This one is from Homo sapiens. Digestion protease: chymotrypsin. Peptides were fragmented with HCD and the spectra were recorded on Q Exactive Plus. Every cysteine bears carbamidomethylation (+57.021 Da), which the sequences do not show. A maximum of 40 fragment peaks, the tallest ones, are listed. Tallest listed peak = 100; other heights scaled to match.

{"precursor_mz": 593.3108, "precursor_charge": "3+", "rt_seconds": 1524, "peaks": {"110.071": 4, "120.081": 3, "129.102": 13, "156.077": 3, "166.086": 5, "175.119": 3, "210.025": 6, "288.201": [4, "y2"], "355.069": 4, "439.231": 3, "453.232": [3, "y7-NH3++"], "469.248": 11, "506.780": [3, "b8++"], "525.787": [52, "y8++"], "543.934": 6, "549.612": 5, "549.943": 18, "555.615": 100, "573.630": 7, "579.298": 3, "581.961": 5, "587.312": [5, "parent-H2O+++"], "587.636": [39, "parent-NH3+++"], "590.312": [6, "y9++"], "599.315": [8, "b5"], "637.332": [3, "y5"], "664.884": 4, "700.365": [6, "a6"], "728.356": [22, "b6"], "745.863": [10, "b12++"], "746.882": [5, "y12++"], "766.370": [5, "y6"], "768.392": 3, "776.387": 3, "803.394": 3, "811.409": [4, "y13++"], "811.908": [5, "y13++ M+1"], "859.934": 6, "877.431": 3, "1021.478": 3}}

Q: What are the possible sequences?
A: RELAEEKREGYERL (confidence 0.99)

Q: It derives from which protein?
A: Ferritin light chain (FTL, P02792), residues 53 to 66.

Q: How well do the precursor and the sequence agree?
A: The theoretical m/z is 593.3112, which gives an error of -0.7 ppm.

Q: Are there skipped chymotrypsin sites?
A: 2 left uncut: after L3 and Y11.

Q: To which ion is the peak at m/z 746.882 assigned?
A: The ion observed at m/z 746.882 is y12++. It represents the last 12 residues (LAEEKREGYERL), charge 2+.